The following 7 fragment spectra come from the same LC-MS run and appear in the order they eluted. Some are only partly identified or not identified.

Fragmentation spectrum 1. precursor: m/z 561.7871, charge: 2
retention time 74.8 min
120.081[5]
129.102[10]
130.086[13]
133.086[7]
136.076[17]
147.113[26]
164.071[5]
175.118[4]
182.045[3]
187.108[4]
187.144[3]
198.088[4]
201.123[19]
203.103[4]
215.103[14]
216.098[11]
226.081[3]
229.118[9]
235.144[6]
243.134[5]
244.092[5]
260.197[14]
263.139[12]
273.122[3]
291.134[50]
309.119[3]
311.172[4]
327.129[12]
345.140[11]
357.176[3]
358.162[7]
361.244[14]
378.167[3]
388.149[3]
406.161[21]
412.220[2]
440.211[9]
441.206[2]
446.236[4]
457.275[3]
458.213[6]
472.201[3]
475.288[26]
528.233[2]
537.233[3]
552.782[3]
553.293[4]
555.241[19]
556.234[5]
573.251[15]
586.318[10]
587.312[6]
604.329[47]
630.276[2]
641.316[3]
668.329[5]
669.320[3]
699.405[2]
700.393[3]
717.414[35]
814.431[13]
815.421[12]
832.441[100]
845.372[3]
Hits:
1) (+27.99)-YVDLENTIK [weak]
Explained peaks:
120.081[5] ?
129.102[10] y1-H2O
130.086[13] y1-NH3
133.086[7] ?
136.076[17] immonium Y
147.113[26] y1
164.071[5] a1
175.118[4] ?
182.045[3] ?
187.108[4] int(VD-CO)
187.144[3] ?
198.088[4] int(NT-H2O)
201.123[19] int(DL-CO)
203.103[4] ?
215.103[14] int(VD)
216.098[11] int(NT)
226.081[3] int(EN-H2O)
229.118[9] int(DL)
235.144[6] ?
243.134[5] int(LE)
244.092[5] int(EN)
260.197[14] y2
263.139[12] a2
273.122[3] b2-H2O
291.134[50] b2
309.119[3] ?
311.172[4] ?
327.129[12] int(ENT-H2O)
345.140[11] int(ENT)
357.176[3] int(LEN)
358.162[7] int(DLE)
361.244[14] y3
378.167[3] a3
388.149[3] b3-H2O
406.161[21] b3
412.220[2] ?
440.211[9] ?
441.206[2] ?
446.236[4] ?
457.275[3] y4-H2O
458.213[6] ?
472.201[3] int(DLEN)
475.288[26] y4
528.233[2] ?
537.233[3] ?
552.782[3] precursor-H2O 2+
553.293[4] ?
555.241[19] ?
556.234[5] ?
573.251[15] ?
586.318[10] y5-H2O
587.312[6] ?
604.329[47] y5
630.276[2] b5-H2O
641.316[3] ?
668.329[5] ?
669.320[3] ?
699.405[2] y6-H2O
700.393[3] y6-NH3
717.414[35] y6
814.431[13] y7-H2O
815.421[12] y7-NH3
832.441[100] y7
845.372[3] b7-H2O

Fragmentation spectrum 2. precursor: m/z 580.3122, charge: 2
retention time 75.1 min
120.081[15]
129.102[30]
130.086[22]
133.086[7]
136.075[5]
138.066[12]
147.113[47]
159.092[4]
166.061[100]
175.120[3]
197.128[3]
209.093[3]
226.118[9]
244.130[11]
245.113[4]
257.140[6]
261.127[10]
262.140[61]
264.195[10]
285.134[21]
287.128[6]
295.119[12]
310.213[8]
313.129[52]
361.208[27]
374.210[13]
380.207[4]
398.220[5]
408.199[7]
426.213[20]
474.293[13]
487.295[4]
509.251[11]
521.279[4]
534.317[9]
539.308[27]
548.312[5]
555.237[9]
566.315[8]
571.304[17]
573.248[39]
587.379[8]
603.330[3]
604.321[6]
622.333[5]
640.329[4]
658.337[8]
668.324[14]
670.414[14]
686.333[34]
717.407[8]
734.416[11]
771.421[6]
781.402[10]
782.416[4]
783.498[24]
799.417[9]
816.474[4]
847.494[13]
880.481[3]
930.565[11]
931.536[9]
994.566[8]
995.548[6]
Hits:
1) (+27.99)-HFLM(+15.99)LLVDK [strong]
Modified residues: formylation on the N-terminus and oxidation on M4 | Share of listed intensity explained: 83%
Explained peaks:
120.081[15] immonium F
129.102[30] y1-H2O
130.086[22] y1-NH3
133.086[7] ?
136.075[5] ?
138.066[12] a1
147.113[47] y1
159.092[4] ?
166.061[100] b1
175.120[3] ?
197.128[3] ?
209.093[3] ?
226.118[9] ?
244.130[11] y2-H2O
245.113[4] y2-NH3
257.140[6] ?
261.127[10] int(LM(+15.99))
262.140[61] y2
264.195[10] ?
285.134[21] a2
287.128[6] b4 2+
295.119[12] b2-H2O
310.213[8] ?
313.129[52] b2
361.208[27] y3
374.210[13] int(LM(+15.99)L)
380.207[4] ?
398.220[5] a3
408.199[7] b3-H2O
426.213[20] b3
474.293[13] y4
487.295[4] int(LM(+15.99)LL)
509.251[11] b4-CH4SO
521.279[4] int(FLM(+15.99)L)
534.317[9] ?
539.308[27] ?
548.312[5] precursor-CH4SO 2+
555.237[9] b4-H2O
566.315[8] ?
571.304[17] precursor-H2O 2+
573.248[39] b4
587.379[8] y5
603.330[3] ?
604.321[6] ?
622.333[5] b5-CH4SO
640.329[4] ?
658.337[8] a5
668.324[14] b5-H2O
670.414[14] y6-CH4SO
686.333[34] b5
717.407[8] ?
734.416[11] y6
771.421[6] a6
781.402[10] b6-H2O
782.416[4] ?
783.498[24] y7-CH4SO
799.417[9] b6
816.474[4] ?
847.494[13] y7
880.481[3] b7-H2O
930.565[11] y8-CH4SO
931.536[9] ?
994.566[8] y8
995.548[6] ?

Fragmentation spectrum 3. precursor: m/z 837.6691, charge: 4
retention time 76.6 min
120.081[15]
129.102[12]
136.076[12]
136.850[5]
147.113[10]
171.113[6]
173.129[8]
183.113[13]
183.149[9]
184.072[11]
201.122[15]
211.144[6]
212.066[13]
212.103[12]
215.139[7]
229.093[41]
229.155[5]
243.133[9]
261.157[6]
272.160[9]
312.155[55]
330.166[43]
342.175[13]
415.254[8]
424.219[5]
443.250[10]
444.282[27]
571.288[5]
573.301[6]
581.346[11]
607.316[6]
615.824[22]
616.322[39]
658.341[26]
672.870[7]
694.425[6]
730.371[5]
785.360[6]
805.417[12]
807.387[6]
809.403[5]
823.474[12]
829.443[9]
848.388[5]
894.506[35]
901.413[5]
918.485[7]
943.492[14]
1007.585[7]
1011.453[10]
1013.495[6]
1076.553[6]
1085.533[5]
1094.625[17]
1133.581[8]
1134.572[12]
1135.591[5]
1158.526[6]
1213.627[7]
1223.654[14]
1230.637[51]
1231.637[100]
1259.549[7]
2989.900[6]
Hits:
1) NNIN(+0.98)GLVDYMKNPTTYDGLESIAEIHPSIK [moderate]
2) NNINGLVDYMKN(+0.98)PTTYDGLESIAEIHPSIK [very weak]
Explained peaks, taking the likeliest candidate:
120.081[15] ?
129.102[12] y1-H2O
136.076[12] immonium Y
136.850[5] ?
147.113[10] y1
171.113[6] ?
173.129[8] ?
183.113[13] ?
183.149[9] ?
184.072[11] ?
201.122[15] ?
211.144[6] ?
212.066[13] b2-NH3
212.103[12] ?
215.139[7] ?
229.093[41] b2
229.155[5] ?
243.133[9] ?
261.157[6] ?
272.160[9] int(SIA)
312.155[55] int(LES-H2O)
330.166[43] int(LES)
342.175[13] b3
415.254[8] ?
424.219[5] ?
443.250[10] int(LESI)
444.282[27] y4
571.288[5] ?
573.301[6] ?
581.346[11] y5
607.316[6] ?
615.824[22] ?
616.322[39] ?
658.341[26] ?
672.870[7] ?
694.425[6] y6
730.371[5] ?
785.360[6] ?
805.417[12] ?
807.387[6] ?
809.403[5] ?
823.474[12] y7
829.443[9] ?
848.388[5] ?
894.506[35] y8
901.413[5] ?
918.485[7] ?
943.492[14] ?
1007.585[7] y9
1011.453[10] ?
1013.495[6] ?
1076.553[6] ?
1085.533[5] ?
1094.625[17] y10
1133.581[8] ?
1134.572[12] ?
1135.591[5] ?
1158.526[6] ?
1213.627[7] ?
1223.654[14] y11
1230.637[51] ?
1231.637[100] ?
1259.549[7] ?
2989.900[6] ?

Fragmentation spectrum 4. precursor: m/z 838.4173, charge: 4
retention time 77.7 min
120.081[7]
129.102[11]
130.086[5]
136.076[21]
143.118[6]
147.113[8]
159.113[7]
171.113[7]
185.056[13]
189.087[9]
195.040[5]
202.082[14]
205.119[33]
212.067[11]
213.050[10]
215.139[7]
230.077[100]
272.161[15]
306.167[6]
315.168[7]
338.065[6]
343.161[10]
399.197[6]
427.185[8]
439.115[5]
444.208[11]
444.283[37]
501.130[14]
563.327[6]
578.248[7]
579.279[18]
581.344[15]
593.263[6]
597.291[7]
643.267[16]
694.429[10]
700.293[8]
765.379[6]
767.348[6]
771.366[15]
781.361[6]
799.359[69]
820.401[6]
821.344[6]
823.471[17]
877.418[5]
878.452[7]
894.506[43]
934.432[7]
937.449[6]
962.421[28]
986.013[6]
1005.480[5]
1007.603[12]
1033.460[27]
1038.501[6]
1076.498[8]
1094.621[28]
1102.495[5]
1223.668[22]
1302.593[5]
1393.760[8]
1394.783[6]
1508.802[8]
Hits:
1) (+27.99)-NSITGLVDYM(+15.99)KNPTTYDGLESIAEIHPSIK [weak]
2) NS(+27.99)ITGLVDYM(+15.99)KNPTTYDGLESIAEIHPSIK [very weak]
Explained peaks, taking the likeliest candidate:
120.081[7] ?
129.102[11] y1-H2O
130.086[5] y1-NH3
136.076[21] immonium Y
143.118[6] int(GL-CO)
147.113[8] y1
159.113[7] ?
171.113[7] int(GL)
185.056[13] ?
189.087[9] ?
195.040[5] ?
202.082[14] a2
205.119[33] ?
212.067[11] b2-H2O
213.050[10] b2-NH3
215.139[7] int(IT)
230.077[100] b2
272.161[15] int(ITG)
306.167[6] ?
315.168[7] a3
338.065[6] ?
343.161[10] b3
399.197[6] ?
427.185[8] b4-NH3
439.115[5] ?
444.208[11] b4
444.283[37] y4
501.130[14] ?
563.327[6] y5-H2O
578.248[7] int(PTTYD)
579.279[18] ?
581.344[15] y5
593.263[6] ?
597.291[7] b6-NH3
643.267[16] ?
694.429[10] y6
700.293[8] ?
765.379[6] ?
767.348[6] ?
771.366[15] ?
781.361[6] b14-NH3 2+
799.359[69] ?
820.401[6] ?
821.344[6] ?
823.471[17] y7
877.418[5] ?
878.452[7] y16-NH3 2+
894.506[43] y8
934.432[7] ?
937.449[6] ?
962.421[28] ?
986.013[6] y18 2+
1005.480[5] ?
1007.603[12] y9
1033.460[27] ?
1038.501[6] ?
1076.498[8] ?
1094.621[28] y10
1102.495[5] ?
1223.668[22] y11
1302.593[5] ?
1393.760[8] y13
1394.783[6] ?
1508.802[8] y14

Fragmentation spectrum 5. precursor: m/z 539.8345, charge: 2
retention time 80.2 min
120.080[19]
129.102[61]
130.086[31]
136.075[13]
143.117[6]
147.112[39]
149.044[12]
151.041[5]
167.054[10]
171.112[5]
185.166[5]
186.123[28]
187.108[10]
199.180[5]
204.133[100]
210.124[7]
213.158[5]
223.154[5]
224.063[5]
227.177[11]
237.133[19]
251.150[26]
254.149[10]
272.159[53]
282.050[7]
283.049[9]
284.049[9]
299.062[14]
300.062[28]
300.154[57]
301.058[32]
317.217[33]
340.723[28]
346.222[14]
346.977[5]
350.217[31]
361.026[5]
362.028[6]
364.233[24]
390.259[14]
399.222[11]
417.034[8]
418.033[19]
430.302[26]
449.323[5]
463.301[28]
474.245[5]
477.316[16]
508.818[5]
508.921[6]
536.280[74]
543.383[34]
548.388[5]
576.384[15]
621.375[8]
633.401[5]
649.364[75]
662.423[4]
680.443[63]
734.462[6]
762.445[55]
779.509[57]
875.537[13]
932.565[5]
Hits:
1) (+27.99)-TGIVHLLIGK [strong]
Modified residues: formylation on the N-terminus | Share of listed intensity explained: 77%
Explained peaks:
120.080[19] ?
129.102[61] y1-H2O
130.086[31] y1-NH3
136.075[13] ?
143.117[6] int(GI-CO)
147.112[39] y1
149.044[12] ?
151.041[5] ?
167.054[10] ?
171.112[5] int(GI)
185.166[5] int(IV-CO)
186.123[28] y2-H2O
187.108[10] y2-NH3
199.180[5] int(LL-CO)
204.133[100] y2
210.124[7] ?
213.158[5] int(IV)
223.154[5] int(HL-CO)
224.063[5] ?
227.177[11] int(LL)
237.133[19] int(VH)
251.150[26] int(HL)
254.149[10] ?
272.159[53] a3
282.050[7] ?
283.049[9] ?
284.049[9] ?
299.062[14] ?
300.062[28] ?
300.154[57] b3
301.058[32] ?
317.217[33] y3
340.723[28] y6 2+
346.222[14] ?
346.977[5] ?
350.217[31] int(IVH)
361.026[5] ?
362.028[6] ?
364.233[24] int(HLL)
390.259[14] y7 2+
399.222[11] b4
417.034[8] ?
418.033[19] ?
430.302[26] y4
449.323[5] ?
463.301[28] int(IVHL)
474.245[5] ?
477.316[16] int(HLLI)
508.818[5] ?
508.921[6] ?
536.280[74] b5
543.383[34] y5
548.388[5] ?
576.384[15] ?
621.375[8] ?
633.401[5] ?
649.364[75] b6
662.423[4] ?
680.443[63] y6
734.462[6] ?
762.445[55] b7
779.509[57] y7
875.537[13] b8
932.565[5] ?

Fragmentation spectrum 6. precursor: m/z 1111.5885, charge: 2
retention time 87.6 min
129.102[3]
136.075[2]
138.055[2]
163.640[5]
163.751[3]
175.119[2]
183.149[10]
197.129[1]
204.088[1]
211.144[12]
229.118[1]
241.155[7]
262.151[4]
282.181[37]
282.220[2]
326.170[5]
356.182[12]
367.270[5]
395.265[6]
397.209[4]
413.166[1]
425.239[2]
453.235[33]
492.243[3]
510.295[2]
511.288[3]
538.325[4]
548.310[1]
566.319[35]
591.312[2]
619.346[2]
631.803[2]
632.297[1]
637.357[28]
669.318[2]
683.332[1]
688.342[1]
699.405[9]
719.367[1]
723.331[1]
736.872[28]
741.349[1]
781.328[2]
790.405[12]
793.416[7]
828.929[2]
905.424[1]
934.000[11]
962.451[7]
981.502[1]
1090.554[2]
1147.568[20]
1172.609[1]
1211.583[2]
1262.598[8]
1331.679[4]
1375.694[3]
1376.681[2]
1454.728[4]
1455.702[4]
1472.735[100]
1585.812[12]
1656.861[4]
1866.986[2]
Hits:
1) (+27.99)-VLDPLAIPIDGKGDAQVTESR [strong]
Modified residues: formylation on the N-terminus | Share of listed intensity explained: 89%
Explained peaks:
129.102[3] ?
136.075[2] ?
138.055[2] ?
163.640[5] ?
163.751[3] ?
175.119[2] y1
183.149[10] int(PL-CO)
197.129[1] ?
204.088[1] ?
211.144[12] int(PL)
229.118[1] int(LD)
241.155[7] b2
262.151[4] y2
282.181[37] int(PLA)
282.220[2] ?
326.170[5] int(LDP)
356.182[12] b3
367.270[5] ?
395.265[6] int(PLAI)
397.209[4] int(DPLA)
413.166[1] ?
425.239[2] a4
453.235[33] b4
492.243[3] y4
510.295[2] ?
511.288[3] int(PIDGK)
538.325[4] a5
548.310[1] b5-H2O
566.319[35] b5
591.312[2] y5
619.346[2] b6-H2O
631.803[2] y12 2+
632.297[1] ?
637.357[28] b6
669.318[2] ?
683.332[1] ?
688.342[1] y13 2+
699.405[9] ?
719.367[1] y6
723.331[1] ?
736.872[28] y14 2+
741.349[1] ?
781.328[2] ?
790.405[12] y7
793.416[7] y15 2+
828.929[2] y16 2+
905.424[1] y8
934.000[11] y18 2+
962.451[7] y9
981.502[1] ?
1090.554[2] y10
1147.568[20] y11
1172.609[1] ?
1211.583[2] ?
1262.598[8] y12
1331.679[4] ?
1375.694[3] y13
1376.681[2] ?
1454.728[4] y14-H2O
1455.702[4] y14-NH3
1472.735[100] y14
1585.812[12] y15
1656.861[4] y16
1866.986[2] y18

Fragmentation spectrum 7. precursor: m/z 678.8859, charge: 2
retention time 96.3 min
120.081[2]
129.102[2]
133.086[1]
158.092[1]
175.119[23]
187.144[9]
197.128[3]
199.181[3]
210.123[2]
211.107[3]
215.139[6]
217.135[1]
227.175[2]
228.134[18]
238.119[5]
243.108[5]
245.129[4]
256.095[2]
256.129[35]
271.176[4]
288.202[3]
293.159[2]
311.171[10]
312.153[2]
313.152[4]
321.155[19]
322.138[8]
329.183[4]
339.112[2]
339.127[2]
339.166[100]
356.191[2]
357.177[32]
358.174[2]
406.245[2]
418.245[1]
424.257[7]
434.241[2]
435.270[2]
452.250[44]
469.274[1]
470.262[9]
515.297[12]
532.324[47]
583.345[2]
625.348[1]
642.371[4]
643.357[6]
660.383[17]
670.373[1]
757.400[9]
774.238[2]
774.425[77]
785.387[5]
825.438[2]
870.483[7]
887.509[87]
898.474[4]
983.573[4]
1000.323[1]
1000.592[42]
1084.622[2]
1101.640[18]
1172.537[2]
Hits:
1) (+27.99)-NLTLLNQPFIR [strong]
Modified residues: formylation on the N-terminus | Share of listed intensity explained: 88%
Explained peaks:
120.081[2] immonium F
129.102[2] ?
133.086[1] ?
158.092[1] y1-NH3
175.119[23] y1
187.144[9] int(LT-CO)
197.128[3] int(LT-H2O)
199.181[3] int(LL-CO)
210.123[2] ?
211.107[3] ?
215.139[6] int(LT)
217.135[1] int(PF-CO)
227.175[2] int(LL)
228.134[18] a2
238.119[5] b2-H2O
243.108[5] int(NQ)
245.129[4] int(PF)
256.095[2] ?
256.129[35] b2
271.176[4] y2-NH3
288.202[3] y2
293.159[2] ?
311.171[10] ?
312.153[2] ?
313.152[4] ?
321.155[19] ?
322.138[8] ?
329.183[4] a3
339.112[2] ?
339.127[2] ?
339.166[100] b3-H2O
356.191[2] int(LNQ)
357.177[32] b3
358.174[2] ?
406.245[2] ?
418.245[1] y3-NH3
424.257[7] ?
434.241[2] ?
435.270[2] y3
452.250[44] b4-H2O
469.274[1] int(LLNQ)
470.262[9] b4
515.297[12] y4-NH3
532.324[47] y4
583.345[2] b5
625.348[1] ?
642.371[4] ?
643.357[6] y5-NH3
660.383[17] y5
670.373[1] precursor-NH3 2+
757.400[9] y6-NH3
774.238[2] ?
774.425[77] y6
785.387[5] ?
825.438[2] b7
870.483[7] y7-NH3
887.509[87] y7
898.474[4] ?
983.573[4] y8-NH3
1000.323[1] ?
1000.592[42] y8
1084.622[2] y9-NH3
1101.640[18] y9
1172.537[2] ?

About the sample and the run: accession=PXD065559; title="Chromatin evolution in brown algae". Nuclei isolation and acid extraction of histones, TCA precipitation, short run on 14% SDS-PAGE, in-gel trypsin digestion; nanoLC-MS/MS on C18 with Orbitrap Astral (DDA, HCD) or Orbitrap Exploris 480. The sample: organism: Undaria pinnatifida; medium: Provasoli enriched seawater; extract: acid-extracted histones, in-gel trypsin digest; method: Orbitrap Astral, data-dependent acquisition. The proteins underwent trypsin digestion. Fragmented by HCD.